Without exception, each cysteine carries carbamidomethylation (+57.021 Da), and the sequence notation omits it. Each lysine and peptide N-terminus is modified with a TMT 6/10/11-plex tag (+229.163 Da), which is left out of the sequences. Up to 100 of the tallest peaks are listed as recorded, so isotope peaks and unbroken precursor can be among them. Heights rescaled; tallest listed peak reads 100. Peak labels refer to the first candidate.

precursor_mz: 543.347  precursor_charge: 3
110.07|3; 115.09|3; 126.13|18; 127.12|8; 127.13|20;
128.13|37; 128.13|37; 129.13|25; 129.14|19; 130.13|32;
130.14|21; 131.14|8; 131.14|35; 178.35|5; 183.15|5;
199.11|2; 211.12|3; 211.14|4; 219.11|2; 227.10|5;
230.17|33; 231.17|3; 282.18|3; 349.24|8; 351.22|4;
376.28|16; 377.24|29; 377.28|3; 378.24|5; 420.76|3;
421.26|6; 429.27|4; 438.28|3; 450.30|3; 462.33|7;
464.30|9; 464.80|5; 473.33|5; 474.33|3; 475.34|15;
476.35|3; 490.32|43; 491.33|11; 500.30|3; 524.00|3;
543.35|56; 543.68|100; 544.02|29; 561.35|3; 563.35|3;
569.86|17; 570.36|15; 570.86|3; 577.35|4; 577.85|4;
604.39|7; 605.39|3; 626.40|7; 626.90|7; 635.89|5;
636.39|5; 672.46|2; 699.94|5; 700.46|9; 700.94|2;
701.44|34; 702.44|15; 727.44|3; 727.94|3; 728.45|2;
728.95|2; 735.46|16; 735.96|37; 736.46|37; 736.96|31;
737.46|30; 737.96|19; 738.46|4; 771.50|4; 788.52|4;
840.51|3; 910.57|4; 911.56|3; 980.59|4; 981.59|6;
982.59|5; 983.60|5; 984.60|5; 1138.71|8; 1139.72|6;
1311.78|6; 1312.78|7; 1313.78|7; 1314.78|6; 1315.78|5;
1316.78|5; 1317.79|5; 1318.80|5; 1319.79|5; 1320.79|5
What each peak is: 376.28 y1 +K, 475.34 y2 +V, 604.39 y3 +E, 701.44 y4 +P, 351.22 y4++, 1138.71 y8, 569.86 y8++, 626.40 y9++ +I, 377.24 b1 +F, 490.32 b2 +I, 700.46 b4 +PL, 771.50 b5 +A, 464.30 b6++ +R, 577.35 b8++ +PE, 840.51 y5-NH3, 420.76 y5-NH3++, 561.35 y8-NH3++, 910.57 b6-NH3, 349.24 a1, 462.33 a2, 672.46 a4, 543.35 p+++, 183.15 internal-IP-CO, 199.11 internal-PE-CO, 211.14 internal-IP, 227.10 internal-PE, 282.18 internal-PLA, 438.28 internal-PLAR, 230.17 tag ion, 126.13 reporter ion, 127.12 reporter ion, 127.13 reporter ion, 128.13 reporter ion, 128.13 reporter ion, 129.13 reporter ion, 129.14 reporter ion, 130.13 reporter ion, 130.14 reporter ion, 131.14 reporter ion, 131.14 reporter ion, 231.17 tag ion iso1, 377.28 y1 iso1, 378.24 b1 iso1, 464.80 b6++ iso1, 476.35 y2 iso1, 491.33 b2 iso1, 543.68 p+++ iso1, 544.02 p+++ iso2, 570.36 y8++ iso1, 570.86 y8++ iso2, 577.85 b8++ iso1, 605.39 y3 iso1, 626.90 y9++ iso1, 702.44 y4 iso1, 1139.72 y8 iso1
Likeliest peptide: FIPLARPEVK (confidence 99%)
Formula: C72[13C]8H132N16[15N]2O17; Theoretical neutral mass: 1627.0227 Da; Matched intensity: 71%; Bonds covered: 8 of 9; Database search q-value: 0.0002; Neutral mass: 1627.019 Da; Stretches of unproven order: P3-L4

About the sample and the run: The study covers Homo sapiens and Mus musculus. Recorded for this sample: material: patient-derived xenograft tumor; clinical group: ER-positive breast cancer; fraction: 05. Digested with trypsin. Mass spectrometer: LTQ Orbitrap. Fragmentation method: HCD.